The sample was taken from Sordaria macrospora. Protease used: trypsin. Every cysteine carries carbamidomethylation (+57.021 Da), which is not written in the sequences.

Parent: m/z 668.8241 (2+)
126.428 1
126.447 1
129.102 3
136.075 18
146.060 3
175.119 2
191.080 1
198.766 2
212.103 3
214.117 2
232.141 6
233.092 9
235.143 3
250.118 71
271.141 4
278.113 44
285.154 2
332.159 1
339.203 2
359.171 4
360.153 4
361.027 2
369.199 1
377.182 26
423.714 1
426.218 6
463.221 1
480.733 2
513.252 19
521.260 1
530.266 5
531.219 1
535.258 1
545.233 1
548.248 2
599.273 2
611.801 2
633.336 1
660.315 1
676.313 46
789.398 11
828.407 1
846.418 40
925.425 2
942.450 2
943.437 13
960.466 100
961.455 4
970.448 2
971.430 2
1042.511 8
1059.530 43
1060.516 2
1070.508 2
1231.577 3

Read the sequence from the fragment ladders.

The precursor at m/z 668.8241 with charge 2+ has a neutral mass of 1335.634 Da.

From the C-terminus, the y series, with water plus one proton (19.018) as its origin:
y1 175.119: +156.101 = R
y2 232.141: +57.022 = G
y3 369.199: +137.058 = H
y4 426.218: +57.019 = G
y5 513.252: +87.034 = S
y6 676.313: +163.061 = Y
y7 789.398: +113.085 = L/I
y8 846.418: +57.020 = G
y9 960.466: +114.048 = N
y10 1059.530: +99.064 = V
Last y ion to whole peptide (MH+): 277.11 = a gap that could be N + Y

b ions, from the N-terminus, starting at a proton (1.007):
b2 278.113: +277.106 = a gap that could be N + Y
b3 377.182: +99.069 = V
b5 548.248: +171.066 = a gap that could be G + N

Result: {277.106}VNGLYSGHGR, incomplete where a mass is shown. I and L are not distinguished.

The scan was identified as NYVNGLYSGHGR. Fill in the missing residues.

- NY: calculated 277.106, observed 277.106
Peptide mass: 1335.632 Da (calculated).

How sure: secure, 99%
Explained peaks: 136.075 (immonium Y), 175.119 (y1), 214.117 (internal VN), 232.141 (y2), 250.118 (a2), 271.141 (internal VNG), 278.113 (b2), 285.154 (internal NGL), 359.171 (b3-18), 360.153 (b3-17), 369.199 (y3), 377.182 (b3), 423.714 (y8(2+)), 426.218 (y4), 480.733 (y9(2+)), 513.252 (y5), 521.260 (y10-18(2+)), 530.266 (y10(2+)), 531.219 (b5-17), 548.248 (b5), 611.801 (y11(2+)), 660.315 (p-17(2+)), 676.313 (y6), 789.398 (y7), 828.407 (y8-18), 846.418 (y8), 942.450 (y9-18), 943.437 (y9-17), 960.466 (y9), 1042.511 (y10-17), 1059.530 (y10)